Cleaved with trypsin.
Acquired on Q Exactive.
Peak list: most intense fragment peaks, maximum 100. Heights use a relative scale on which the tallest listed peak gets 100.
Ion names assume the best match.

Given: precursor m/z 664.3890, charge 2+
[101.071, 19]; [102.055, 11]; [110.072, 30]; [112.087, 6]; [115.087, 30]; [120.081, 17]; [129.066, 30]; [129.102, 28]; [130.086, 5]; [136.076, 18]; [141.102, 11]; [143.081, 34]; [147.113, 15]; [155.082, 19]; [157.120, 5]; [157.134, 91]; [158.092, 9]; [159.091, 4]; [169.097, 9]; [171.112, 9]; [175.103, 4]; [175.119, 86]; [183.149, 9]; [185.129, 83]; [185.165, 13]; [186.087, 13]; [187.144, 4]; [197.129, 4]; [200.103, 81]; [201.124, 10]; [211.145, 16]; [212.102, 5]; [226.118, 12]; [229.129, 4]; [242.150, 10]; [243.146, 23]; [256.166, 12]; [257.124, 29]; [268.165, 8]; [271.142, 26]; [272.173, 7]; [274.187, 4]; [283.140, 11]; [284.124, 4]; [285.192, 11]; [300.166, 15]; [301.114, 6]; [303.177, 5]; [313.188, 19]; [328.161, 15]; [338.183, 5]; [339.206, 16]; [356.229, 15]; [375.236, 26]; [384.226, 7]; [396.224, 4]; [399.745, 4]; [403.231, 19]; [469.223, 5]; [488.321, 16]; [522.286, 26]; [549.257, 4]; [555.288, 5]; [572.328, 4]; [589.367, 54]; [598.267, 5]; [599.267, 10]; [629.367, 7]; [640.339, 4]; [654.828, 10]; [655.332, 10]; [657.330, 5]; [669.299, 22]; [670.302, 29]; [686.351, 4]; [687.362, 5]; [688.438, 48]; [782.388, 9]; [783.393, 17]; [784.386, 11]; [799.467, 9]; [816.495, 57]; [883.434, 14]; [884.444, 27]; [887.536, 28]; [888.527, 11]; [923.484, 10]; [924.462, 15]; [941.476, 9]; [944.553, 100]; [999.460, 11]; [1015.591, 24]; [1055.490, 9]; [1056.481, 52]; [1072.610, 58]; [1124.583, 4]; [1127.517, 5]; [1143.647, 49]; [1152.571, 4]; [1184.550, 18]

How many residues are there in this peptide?
Number of residues: 14.

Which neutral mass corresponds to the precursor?
Computed: 1326.763 Da. Method: (m/z − 1.00728) × 2.

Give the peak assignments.
175.119 → y1+
274.187 → y2+
375.236 → y3+
488.321 → y4+
589.367 → y5+
688.438 → y6+
816.495 → y7+
887.536 → y8+
944.553 → y9+
1015.591 → y10+
1072.610 → y11+
1143.647 → y12+
572.328 → y12++
185.129 → b2+
256.166 → b3+
313.188 → b4+
384.226 → b5+
640.339 → b8+
158.092 → y1-NH3+
799.467 → y7-NH3+
399.745 → y7-H2O++
157.134 → a2+
285.192 → a4+
356.229 → a5+
129.066 → internal-AG
186.087 → internal-GAG
200.103 → internal-AQ
201.124 → internal-VT
242.150 → internal-LAG
257.124 → internal-GAQ
328.161 → internal-AGAQ
101.071 → imm Q
112.087 → imm R-NH3

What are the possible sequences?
{"ALAGAGAQVTITVR": 0.99}

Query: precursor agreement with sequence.
The m/z should be 664.3883 in theory, so the error is +1.1 ppm.